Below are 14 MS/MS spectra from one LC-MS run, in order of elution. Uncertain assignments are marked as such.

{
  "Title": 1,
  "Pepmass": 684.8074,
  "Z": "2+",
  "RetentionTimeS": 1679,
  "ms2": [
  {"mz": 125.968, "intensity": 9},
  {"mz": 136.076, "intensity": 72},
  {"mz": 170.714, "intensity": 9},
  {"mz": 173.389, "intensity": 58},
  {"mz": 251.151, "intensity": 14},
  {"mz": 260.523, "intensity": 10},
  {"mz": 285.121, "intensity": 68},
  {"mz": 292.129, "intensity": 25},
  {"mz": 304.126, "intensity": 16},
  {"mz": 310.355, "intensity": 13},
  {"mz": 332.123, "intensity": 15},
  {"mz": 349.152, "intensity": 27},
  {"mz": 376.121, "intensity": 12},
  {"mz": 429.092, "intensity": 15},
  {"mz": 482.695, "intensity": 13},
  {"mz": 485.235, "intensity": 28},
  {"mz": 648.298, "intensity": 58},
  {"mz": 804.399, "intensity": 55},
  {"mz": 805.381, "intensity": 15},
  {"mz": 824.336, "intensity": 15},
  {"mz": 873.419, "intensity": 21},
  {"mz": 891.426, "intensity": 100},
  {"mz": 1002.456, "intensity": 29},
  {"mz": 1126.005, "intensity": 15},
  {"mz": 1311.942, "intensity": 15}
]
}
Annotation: 285.121: y2 | 485.235: y4 | 648.298: y5 | 804.399: y7 | 891.426: y8 | 873.419: y8-18 | 1002.456: y9-17 | 332.123: b3-18 | 251.151: internal IH | 292.129: internal YQ | 349.152: internal GYQ | 136.076: imm. Y
Best match: EGYQSGVYSIHE (prob. 0.90)
Modifications: none
Molecular formula: C60H85N15O22
Theoretical neutral mass: 1367.5994 Da
Cleavages seen: 5 of 11
Source protein: Long-chain-fatty-acid--CoA ligase (FEAC_23600, A0A0D8FRX7)
Protein positions: 538-549
Specificity: one end was not made by the enzyme

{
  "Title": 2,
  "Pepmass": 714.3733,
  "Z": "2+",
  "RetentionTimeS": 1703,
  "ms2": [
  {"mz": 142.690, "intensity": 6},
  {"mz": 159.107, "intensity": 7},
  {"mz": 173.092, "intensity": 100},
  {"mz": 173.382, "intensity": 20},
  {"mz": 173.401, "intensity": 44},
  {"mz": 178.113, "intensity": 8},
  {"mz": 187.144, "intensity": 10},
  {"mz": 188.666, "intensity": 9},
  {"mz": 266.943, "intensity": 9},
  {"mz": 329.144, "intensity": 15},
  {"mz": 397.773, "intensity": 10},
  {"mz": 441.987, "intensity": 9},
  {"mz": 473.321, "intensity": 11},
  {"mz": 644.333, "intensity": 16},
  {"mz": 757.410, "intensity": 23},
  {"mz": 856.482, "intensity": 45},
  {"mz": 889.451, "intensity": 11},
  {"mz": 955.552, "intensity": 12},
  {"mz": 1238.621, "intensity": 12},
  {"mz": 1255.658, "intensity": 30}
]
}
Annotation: 173.092: y2 | 644.333: b6 | 757.410: b7 | 856.482: b8 | 955.552: b9 | 1255.658: b12 | 1238.621: b12-17
Best match: SLDKEAIVVNDAPG (prob. 0.90)
Modifications: none
Molecular formula: C61H102N16O23
Theoretical neutral mass: 1426.7304 Da
Cleavages seen: 5 of 13
Source protein: 3-hydroxybutyryl-CoA dehydrogenase (fadB23, A0A0D8FX34)
Protein positions: 159-172
Specificity: one end was not made by the enzyme

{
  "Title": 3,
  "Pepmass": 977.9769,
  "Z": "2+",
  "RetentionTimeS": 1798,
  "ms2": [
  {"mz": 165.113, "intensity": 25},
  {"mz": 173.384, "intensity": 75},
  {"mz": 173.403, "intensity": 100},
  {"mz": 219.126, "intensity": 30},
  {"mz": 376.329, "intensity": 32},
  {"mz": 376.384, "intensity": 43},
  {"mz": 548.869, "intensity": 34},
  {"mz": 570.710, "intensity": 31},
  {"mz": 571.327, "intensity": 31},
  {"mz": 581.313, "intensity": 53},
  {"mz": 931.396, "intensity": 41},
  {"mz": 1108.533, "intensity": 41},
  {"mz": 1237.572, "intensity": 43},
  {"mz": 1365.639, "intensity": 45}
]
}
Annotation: 581.313: b7 | 1108.533: b13 | 1237.572: b14 | 1365.639: b15
Best match: QPAGAGVGPSTGQEQSGGSAVL (prob. 0.50) or other (prob. 0.50)

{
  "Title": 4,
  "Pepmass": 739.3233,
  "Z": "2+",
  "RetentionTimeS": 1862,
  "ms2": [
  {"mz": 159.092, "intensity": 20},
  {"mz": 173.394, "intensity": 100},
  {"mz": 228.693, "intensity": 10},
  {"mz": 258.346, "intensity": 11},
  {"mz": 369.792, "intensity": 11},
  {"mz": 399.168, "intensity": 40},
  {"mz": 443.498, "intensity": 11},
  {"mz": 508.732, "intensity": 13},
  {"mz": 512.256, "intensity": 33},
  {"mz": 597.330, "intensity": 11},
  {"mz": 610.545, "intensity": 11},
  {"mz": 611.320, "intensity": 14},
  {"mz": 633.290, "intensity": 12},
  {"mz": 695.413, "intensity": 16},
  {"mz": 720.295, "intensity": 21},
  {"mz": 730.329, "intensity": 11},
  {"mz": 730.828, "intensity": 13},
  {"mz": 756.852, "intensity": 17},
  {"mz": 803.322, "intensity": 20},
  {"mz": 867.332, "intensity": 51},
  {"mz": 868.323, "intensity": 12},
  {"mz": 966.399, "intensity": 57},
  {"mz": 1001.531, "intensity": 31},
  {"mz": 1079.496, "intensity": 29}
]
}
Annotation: 720.295: y7 | 867.332: y8 | 966.399: y9 | 1079.496: y10 | 633.290: y11^2 | 399.168: b3 | 512.256: b4 | 611.320: b5 | 730.329: precursor-18^2 | 730.828: precursor-17^2 | 159.092: imm. W
Best match: DPWLVM[Oxidation]N[Deamidated]GNSGDR (prob. 0.60) or DPWLVM[Oxidation]NGN[Deamidated]SGDR (prob. 0.15) or other (prob. 0.25)
The site of the modification is ambiguous.

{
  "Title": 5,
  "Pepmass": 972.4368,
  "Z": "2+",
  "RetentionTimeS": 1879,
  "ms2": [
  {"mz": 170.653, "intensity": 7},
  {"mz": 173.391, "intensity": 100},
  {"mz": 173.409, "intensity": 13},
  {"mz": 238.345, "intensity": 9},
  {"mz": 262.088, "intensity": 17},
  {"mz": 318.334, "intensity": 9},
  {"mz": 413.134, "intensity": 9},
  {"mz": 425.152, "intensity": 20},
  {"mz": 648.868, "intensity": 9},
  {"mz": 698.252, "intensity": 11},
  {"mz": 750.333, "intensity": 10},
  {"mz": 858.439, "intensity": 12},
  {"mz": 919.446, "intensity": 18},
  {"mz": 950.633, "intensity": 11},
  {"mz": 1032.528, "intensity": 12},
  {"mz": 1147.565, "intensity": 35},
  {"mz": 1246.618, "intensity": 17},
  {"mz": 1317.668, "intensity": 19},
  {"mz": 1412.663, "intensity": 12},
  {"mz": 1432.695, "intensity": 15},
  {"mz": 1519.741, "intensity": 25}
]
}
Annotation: 919.446: y8 | 1032.528: y9 | 1147.565: y10 | 1246.618: y11 | 1317.668: y12 | 1432.695: y13 | 1519.741: y14 | 262.088: b2 | 425.152: b3 | 698.252: b6
Best match: M[Oxidation]NYSDAVDLSENQ[Deamidated]TLAR (prob. 0.50) or M[Oxidation]NYSDAVDLSEN[Deamidated]QTLAR (prob. 0.45)
The site of the modification is ambiguous.
Source protein: Protein-export membrane protein SecF (secF, A0A0D8FY72)
Protein positions: 263-279

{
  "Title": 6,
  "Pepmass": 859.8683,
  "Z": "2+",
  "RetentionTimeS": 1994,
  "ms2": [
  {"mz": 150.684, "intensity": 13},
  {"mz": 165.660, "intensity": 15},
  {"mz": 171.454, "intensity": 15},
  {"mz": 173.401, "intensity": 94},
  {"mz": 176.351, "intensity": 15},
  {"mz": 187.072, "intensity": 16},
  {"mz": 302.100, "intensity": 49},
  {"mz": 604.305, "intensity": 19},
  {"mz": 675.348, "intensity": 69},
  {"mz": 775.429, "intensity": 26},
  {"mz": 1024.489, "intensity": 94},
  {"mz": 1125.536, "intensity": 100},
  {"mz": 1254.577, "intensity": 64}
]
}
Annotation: 604.305: y5 | 675.348: y6 | 1024.489: y8 | 1125.536: y9 | 1254.577: y10 | 187.072: b2 | 302.100: b3
Best match: GEDYETYWATQAER (prob. 0.99)
Modifications: none
Molecular formula: C75H103N19O28
Theoretical neutral mass: 1717.7220 Da
Cleavages seen: 7 of 13
Source protein: Acetate--CoA ligase (acsA2, A0A0D8FRT3)
Protein positions: 39-52
Specificity: one end was not made by the enzyme

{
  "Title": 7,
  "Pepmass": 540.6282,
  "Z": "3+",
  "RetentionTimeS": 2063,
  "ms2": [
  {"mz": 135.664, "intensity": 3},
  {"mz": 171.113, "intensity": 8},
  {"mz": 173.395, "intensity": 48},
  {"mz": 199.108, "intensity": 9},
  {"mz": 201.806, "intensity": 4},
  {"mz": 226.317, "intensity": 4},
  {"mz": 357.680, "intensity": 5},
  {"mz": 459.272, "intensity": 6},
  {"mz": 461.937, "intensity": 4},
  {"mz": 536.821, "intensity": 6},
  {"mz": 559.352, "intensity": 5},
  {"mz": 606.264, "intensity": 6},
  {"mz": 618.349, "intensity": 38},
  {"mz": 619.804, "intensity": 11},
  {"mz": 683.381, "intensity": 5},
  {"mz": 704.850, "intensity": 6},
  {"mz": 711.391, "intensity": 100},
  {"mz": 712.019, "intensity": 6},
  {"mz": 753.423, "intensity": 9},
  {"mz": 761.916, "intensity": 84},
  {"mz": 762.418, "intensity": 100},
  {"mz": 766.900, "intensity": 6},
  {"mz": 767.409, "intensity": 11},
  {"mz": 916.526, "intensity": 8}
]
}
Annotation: 559.352: y5 | 916.526: y8 | 536.821: y9^2 | 618.349: y10^2 | 711.391: y11^2 | 761.916: y12^2 | 199.108: b2 | 171.113: a2 | 762.418: y12^2 isotope
Best match: PTWYRPPYGIITR (prob. 0.99)
Modifications: none
Molecular formula: C78H114N20O18
Theoretical neutral mass: 1618.8620 Da
Cleavages seen: 6 of 12
Source protein: Peptidoglycan-N-acetylglucosamine deacetylase (pgdA, A0A0D8FX76)
Protein positions: 136-148

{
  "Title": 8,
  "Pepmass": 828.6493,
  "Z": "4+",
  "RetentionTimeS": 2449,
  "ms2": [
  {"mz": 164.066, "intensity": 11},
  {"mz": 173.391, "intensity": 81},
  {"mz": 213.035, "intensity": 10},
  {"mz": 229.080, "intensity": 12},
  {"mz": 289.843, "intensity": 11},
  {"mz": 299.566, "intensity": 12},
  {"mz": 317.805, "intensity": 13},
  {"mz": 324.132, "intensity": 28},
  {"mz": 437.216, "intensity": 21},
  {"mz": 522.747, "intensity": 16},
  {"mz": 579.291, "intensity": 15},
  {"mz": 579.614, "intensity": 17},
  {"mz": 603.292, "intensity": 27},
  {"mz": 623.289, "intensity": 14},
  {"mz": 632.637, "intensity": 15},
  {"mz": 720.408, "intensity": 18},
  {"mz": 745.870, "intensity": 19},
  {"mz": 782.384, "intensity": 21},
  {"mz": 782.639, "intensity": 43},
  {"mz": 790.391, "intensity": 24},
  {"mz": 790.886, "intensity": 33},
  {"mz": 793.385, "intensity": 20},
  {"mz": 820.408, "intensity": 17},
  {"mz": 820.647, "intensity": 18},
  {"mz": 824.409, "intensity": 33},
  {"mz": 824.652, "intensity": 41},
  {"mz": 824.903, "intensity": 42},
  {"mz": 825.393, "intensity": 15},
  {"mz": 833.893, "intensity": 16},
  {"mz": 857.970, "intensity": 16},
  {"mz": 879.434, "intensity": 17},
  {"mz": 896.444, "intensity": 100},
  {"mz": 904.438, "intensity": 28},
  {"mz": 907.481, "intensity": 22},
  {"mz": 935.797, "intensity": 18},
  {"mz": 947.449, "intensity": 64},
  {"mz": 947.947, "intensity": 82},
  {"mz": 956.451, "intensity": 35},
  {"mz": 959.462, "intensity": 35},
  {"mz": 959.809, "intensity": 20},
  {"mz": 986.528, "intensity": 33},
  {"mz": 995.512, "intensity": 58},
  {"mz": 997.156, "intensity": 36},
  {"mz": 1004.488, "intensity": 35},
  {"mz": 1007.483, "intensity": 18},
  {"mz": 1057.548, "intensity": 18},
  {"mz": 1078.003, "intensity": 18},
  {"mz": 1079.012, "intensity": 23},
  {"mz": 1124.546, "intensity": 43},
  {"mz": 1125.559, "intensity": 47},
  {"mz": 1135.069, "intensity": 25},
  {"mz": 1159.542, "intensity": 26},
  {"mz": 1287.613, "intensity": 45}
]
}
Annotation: 896.444: y7 | 995.512: y8 | 1124.546: y9 | 1287.613: y10 | 1078.003: y19^2 | 324.132: b3 | 437.216: b4 | 623.289: b6 | 793.385: b8 | 522.747: b11^2 | 579.291: b12^2 | 790.391: b16^2 | 833.893: b17^2 | 956.451: b20^2 | 1125.559: y20-18^2 | 824.903: b17-18^2 | 825.393: b17-17^2 | 947.449: b20-18^2 | 947.947: b20-17^2 | 1004.488: b21-17^2 | 790.886: b16^2 isotope
Best match: AN[Deamidated]HLADGIGGHLSTYASSASLYEVGFNHFFK (prob. 0.85) or other (prob. 0.15)
Modifications: deamidation on N2
Molecular formula: C151H215N39O46
Theoretical neutral mass: 3310.5683 Da
Cleavages seen: 13 of 30
Source protein: Pyruvate dehydrogenase E1 component (aceE, A0A0D8FY29)
Protein positions: 150-180

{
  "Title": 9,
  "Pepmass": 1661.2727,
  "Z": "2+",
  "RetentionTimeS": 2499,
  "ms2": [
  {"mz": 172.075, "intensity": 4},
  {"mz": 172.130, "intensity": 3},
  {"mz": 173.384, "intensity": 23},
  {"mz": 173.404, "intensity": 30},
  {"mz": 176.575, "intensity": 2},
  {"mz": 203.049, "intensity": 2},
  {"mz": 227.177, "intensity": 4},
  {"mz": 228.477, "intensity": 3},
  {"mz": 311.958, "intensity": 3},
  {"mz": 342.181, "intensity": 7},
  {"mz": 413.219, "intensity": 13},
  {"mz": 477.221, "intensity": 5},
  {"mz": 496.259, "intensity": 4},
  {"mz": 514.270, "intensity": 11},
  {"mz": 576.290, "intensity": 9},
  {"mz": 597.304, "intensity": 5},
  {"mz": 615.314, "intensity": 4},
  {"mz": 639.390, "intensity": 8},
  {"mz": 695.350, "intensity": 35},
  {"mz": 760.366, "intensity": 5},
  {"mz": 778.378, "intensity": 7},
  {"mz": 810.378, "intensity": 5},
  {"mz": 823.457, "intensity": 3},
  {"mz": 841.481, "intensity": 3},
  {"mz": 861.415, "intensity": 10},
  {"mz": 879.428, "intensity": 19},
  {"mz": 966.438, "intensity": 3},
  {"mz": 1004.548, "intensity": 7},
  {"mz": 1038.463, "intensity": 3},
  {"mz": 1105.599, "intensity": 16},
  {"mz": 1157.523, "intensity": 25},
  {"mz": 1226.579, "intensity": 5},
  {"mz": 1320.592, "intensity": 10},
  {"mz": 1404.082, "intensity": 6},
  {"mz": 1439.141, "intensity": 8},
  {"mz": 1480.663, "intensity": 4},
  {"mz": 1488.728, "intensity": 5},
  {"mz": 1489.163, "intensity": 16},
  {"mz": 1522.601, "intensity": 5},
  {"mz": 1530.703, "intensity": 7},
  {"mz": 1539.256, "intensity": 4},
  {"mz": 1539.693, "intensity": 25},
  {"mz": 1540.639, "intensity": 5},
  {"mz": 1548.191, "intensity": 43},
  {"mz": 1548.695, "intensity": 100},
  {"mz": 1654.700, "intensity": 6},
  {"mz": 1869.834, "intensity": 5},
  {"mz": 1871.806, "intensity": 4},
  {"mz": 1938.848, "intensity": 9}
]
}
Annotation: 695.350: y7 | 810.378: y8 | 1157.523: y11 | 1320.592: y12 | 1548.191: y30^2 | 227.177: b2 | 639.390: b6 | 841.481: b8 | 1004.548: b9 | 1105.599: b10 | 1539.693: y30-17^2 | 342.181: internal PPF | 413.219: internal PPFA | 477.221: internal PNGHA | 514.270: internal PPFAT | 576.290: internal PNGHAV | 615.314: internal PPFATT | 1548.695: y30^2 isotope
Best match: LLPPFATTYTPSYSGAGGGYYPSYDPNGHAVT (prob. 0.90)
Modifications: none
Molecular formula: C154H213N35O48
Theoretical neutral mass: 3320.5302 Da
Cleavages seen: 9 of 31
Source protein: cytochrome-c oxidase (ctaC2, A0A0D8FR91)
Protein positions: 273-304
Specificity: one end was not made by the enzyme

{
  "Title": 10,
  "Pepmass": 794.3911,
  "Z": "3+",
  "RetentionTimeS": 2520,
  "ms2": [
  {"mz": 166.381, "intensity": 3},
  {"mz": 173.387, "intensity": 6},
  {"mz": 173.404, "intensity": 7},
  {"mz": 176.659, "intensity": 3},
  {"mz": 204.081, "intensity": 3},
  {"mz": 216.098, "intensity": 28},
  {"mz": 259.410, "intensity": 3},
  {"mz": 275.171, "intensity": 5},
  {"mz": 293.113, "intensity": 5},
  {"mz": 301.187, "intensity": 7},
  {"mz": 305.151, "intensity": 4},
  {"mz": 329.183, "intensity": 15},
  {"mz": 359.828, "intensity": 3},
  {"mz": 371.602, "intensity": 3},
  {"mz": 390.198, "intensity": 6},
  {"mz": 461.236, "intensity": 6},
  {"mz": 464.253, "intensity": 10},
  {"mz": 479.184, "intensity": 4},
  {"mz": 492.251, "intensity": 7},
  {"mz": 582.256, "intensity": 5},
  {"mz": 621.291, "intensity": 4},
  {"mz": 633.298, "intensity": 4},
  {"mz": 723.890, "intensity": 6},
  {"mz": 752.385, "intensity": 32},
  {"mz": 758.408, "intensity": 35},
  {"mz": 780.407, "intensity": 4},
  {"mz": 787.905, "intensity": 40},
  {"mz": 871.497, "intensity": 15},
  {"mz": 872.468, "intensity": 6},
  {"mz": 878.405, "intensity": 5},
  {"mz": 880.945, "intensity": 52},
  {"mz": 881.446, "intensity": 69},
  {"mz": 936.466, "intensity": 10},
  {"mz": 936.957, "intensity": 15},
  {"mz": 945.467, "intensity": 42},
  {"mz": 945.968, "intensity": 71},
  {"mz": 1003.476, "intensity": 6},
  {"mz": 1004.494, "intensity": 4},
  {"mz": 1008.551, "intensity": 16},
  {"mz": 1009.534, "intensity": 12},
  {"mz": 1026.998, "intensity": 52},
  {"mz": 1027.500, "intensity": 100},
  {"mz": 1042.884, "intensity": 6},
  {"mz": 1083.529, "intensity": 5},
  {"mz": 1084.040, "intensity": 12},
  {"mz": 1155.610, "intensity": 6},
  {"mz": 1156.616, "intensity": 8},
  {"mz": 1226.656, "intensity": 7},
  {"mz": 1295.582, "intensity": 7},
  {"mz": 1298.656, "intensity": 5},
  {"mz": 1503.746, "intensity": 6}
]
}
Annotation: 275.171: y3 | 390.198: y4 | 461.236: y5 | 758.408: y8 | 871.497: y9 | 1008.551: y10 | 1155.610: y11 | 1226.656: y12 | 1503.746: y15 | 752.385: y15^2 | 787.905: y16^2 | 880.945: y17^2 | 945.467: y18^2 | 1026.998: y19^2 | 1083.529: y20^2 | 216.098: b3 | 329.183: b4 | 492.251: b5 | 621.291: b6 | 878.405: b8 | 936.466: y18-18^2 | 936.957: y18-17^2 | 301.187: a4 | 464.253: a5 | 293.113: internal YE | 881.446: y17^2 isotope | 945.968: y18^2 isotope | 1027.500: y19^2 isotope | 1084.040: y20^2 isotope | 1156.616: y11 isotope
Best match: SGALYEWAGGYAFHLPTVADAGK (prob. 0.99)
Modifications: none
Molecular formula: C111H157N27O32
Theoretical neutral mass: 2380.1488 Da
Cleavages seen: 14 of 22
Source protein: Uncharacterized protein (FEAC_09450, A0A0D8FVC6)
Protein positions: 647-669
Specificity: one end was not made by the enzyme

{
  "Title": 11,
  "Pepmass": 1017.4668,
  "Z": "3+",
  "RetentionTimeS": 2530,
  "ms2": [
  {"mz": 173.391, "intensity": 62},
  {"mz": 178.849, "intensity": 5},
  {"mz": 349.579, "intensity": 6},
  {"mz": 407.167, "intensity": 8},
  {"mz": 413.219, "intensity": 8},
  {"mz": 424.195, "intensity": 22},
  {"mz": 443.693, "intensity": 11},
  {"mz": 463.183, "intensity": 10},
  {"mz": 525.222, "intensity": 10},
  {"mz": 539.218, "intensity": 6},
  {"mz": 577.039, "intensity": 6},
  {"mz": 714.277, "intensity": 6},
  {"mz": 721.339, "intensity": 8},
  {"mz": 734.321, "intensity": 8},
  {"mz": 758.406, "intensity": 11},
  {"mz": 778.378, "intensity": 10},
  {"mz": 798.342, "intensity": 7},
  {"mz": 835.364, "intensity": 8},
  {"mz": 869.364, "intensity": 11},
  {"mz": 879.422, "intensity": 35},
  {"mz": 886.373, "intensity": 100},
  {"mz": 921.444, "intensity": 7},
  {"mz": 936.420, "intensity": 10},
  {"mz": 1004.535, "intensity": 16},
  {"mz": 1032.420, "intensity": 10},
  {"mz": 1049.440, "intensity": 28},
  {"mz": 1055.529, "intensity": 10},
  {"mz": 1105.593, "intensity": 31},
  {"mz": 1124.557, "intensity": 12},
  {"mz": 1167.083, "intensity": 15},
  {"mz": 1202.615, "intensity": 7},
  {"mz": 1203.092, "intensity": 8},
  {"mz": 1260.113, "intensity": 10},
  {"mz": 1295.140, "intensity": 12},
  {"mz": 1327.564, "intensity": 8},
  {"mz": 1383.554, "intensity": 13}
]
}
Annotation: 424.195: y4 | 539.218: y5 | 886.373: y8 | 443.693: y8^2 | 1049.440: y9 | 525.222: y9^2 | 1383.554: y13 | 1004.535: b9 | 1105.593: b10 | 407.167: y4-17 | 1032.420: y9-17 | 413.219: internal PPFA | 463.183: internal PSYD
Best match: LLPPFATTYTPSYSGAGGGYYPSYDPNGH (prob. 0.90)
Modifications: none
Molecular formula: C142H192N32O44
Theoretical neutral mass: 3049.3770 Da
Cleavages seen: 7 of 28
Source protein: cytochrome-c oxidase (ctaC2, A0A0D8FR91)
Protein positions: 273-301
Specificity: one end was not made by the enzyme

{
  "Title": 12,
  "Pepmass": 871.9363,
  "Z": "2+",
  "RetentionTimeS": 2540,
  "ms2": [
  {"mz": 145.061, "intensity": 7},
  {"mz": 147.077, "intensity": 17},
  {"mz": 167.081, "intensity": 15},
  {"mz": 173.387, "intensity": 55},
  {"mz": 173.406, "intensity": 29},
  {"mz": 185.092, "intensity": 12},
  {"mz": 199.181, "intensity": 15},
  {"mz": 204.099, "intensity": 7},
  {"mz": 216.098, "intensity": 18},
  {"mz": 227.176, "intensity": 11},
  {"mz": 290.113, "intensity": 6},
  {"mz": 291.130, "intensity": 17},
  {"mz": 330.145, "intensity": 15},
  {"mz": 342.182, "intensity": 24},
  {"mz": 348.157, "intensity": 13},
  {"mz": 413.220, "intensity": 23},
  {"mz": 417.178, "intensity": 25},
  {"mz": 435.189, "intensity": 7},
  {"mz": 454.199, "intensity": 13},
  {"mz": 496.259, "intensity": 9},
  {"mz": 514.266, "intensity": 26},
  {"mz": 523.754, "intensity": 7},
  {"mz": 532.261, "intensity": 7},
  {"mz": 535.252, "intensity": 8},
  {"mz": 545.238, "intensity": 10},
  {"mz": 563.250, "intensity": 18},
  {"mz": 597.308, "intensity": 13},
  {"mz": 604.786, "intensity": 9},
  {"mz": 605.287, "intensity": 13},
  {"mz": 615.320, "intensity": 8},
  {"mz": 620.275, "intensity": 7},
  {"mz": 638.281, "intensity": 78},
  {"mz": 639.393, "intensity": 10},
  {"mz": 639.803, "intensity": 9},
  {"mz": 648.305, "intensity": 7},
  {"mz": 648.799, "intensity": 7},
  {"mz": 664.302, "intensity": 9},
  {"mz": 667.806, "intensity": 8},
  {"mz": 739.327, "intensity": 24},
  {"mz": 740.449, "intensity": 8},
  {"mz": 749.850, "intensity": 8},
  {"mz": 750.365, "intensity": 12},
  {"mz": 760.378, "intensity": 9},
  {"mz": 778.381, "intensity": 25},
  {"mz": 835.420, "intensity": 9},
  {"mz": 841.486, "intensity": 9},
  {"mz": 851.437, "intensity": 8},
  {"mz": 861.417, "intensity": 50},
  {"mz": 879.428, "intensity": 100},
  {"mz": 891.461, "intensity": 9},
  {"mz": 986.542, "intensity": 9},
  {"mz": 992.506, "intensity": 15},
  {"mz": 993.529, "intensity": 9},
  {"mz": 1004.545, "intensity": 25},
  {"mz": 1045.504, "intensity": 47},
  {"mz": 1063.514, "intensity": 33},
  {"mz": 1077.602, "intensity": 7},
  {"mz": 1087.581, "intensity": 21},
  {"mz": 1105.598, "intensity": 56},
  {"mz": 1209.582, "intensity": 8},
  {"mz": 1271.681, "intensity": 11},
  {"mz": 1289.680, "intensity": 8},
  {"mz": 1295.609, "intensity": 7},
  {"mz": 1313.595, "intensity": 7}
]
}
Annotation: 147.077: y2 | 204.099: y3 | 291.130: y4 | 454.199: y5 | 638.281: y7 | 739.327: y8 | 227.176: b2 | 639.393: b6 | 841.486: b8 | 1004.545: b9 | 1105.598: b10 | 1289.680: b12 | 620.275: y7-18 | 986.542: b9-18 | 1087.581: b10-18 | 1271.681: b12-18 | 199.181: a2 | 1077.602: a10 | 216.098: internal SGA | 330.145: internal PSY-18 | 342.182: internal PPF | 348.157: internal PSY | 413.220: internal PPFA | 435.189: internal PSYS | 514.266: internal PPFAT | 563.250: internal PSYSGA | 615.320: internal PPFATT
Best match: LLPPFATTYTPSYSGAG (prob. 0.99)
Modifications: none
Molecular formula: C82H119N17O25
Theoretical neutral mass: 1741.8563 Da
Cleavages seen: 9 of 16
Source protein: cytochrome-c oxidase (ctaC2, A0A0D8FR91)
Protein positions: 273-289
Specificity: one end was not made by the enzyme

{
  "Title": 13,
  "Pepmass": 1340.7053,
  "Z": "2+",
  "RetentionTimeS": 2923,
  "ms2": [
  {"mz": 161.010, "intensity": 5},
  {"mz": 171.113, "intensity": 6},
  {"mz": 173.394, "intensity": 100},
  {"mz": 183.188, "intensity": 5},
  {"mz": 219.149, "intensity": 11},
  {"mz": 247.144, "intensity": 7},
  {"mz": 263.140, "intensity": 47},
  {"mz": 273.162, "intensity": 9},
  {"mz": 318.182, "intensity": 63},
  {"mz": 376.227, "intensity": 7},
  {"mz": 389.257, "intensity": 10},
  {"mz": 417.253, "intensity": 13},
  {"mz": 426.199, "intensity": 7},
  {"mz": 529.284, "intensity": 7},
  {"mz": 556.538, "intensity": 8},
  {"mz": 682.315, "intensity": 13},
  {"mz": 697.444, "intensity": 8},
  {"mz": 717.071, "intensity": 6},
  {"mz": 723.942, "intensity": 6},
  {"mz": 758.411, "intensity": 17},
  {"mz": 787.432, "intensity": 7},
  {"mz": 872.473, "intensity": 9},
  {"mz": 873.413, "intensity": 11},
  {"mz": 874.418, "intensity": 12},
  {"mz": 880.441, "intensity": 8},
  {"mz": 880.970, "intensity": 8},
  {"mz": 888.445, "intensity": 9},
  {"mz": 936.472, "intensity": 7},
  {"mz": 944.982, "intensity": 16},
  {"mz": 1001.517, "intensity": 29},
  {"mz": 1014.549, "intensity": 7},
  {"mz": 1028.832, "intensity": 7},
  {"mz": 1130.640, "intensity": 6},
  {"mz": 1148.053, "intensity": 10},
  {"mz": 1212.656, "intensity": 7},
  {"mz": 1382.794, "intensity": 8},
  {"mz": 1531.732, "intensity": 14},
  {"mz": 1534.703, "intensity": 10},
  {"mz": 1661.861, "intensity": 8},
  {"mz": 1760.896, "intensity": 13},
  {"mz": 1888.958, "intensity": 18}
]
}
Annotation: 263.140: y2 | 376.227: y3 | 171.113: b2 | 318.182: b3 | 417.253: b4 | 389.257: a4
Best match: AVFVPNASYSGPVKPSLSQFVELPF (prob. 0.60) or other (prob. 0.40)

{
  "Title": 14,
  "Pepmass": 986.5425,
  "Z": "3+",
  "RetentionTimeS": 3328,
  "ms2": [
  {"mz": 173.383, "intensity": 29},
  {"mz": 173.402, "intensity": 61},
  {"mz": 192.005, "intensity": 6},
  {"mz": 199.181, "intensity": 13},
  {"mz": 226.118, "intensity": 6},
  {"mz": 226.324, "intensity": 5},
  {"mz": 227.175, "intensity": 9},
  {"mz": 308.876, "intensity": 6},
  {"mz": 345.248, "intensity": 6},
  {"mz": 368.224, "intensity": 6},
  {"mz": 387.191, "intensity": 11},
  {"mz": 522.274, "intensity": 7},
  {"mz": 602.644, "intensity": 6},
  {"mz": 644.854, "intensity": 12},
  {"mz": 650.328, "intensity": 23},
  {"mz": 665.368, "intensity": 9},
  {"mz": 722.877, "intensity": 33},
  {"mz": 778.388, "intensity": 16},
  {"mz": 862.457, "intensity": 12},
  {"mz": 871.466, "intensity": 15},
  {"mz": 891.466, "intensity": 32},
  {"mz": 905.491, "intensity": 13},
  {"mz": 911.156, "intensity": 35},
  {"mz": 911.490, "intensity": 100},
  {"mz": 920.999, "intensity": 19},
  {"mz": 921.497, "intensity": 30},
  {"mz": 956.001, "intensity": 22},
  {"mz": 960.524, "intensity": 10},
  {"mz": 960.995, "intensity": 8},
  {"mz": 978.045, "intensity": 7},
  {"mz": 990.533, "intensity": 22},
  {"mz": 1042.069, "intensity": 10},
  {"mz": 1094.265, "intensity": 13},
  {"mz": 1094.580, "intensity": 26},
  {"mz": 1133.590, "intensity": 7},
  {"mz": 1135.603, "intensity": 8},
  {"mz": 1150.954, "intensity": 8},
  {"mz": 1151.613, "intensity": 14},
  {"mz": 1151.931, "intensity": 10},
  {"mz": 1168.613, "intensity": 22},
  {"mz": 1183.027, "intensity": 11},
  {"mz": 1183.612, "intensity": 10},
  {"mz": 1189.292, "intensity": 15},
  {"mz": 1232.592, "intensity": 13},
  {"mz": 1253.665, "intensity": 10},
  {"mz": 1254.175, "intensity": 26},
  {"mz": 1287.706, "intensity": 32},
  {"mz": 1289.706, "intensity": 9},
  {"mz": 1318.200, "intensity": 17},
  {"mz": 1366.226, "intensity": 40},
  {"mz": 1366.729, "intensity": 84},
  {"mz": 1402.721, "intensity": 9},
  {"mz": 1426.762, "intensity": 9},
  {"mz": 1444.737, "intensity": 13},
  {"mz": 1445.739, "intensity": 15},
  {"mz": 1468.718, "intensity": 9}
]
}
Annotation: 522.274: y4 | 650.328: y6 | 778.388: y7 | 891.466: y8 | 990.533: y9 | 1287.706: y12 | 1402.721: y13 | 1168.613: y22^2 | 1253.665: y24^2 | 1366.226: y27^2 | 911.156: y27^3 | 227.175: b2 | 199.181: a2 | 226.118: internal PGA | 911.490: y27^3 isotope | 1254.175: y24^2 isotope | 1366.729: y27^2 isotope
Best match: ILPGAGIAAVIAHLEQ[Deamidated]DPSLVIQGAEAFR (prob. 0.80) or other (prob. 0.20)

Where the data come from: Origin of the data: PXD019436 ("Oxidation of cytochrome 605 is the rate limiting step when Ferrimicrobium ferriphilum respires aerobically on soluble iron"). The sample was obtained from Ferrimicrobium acidiphilum DSM 19497. Sample conditions: run type: fraction series; strain: DSM 19497; material: cells; fraction: basic reverse phase fraction 04. The protease used was trypsin. Instrument: Orbitrap Fusion (fragmentation by HCD).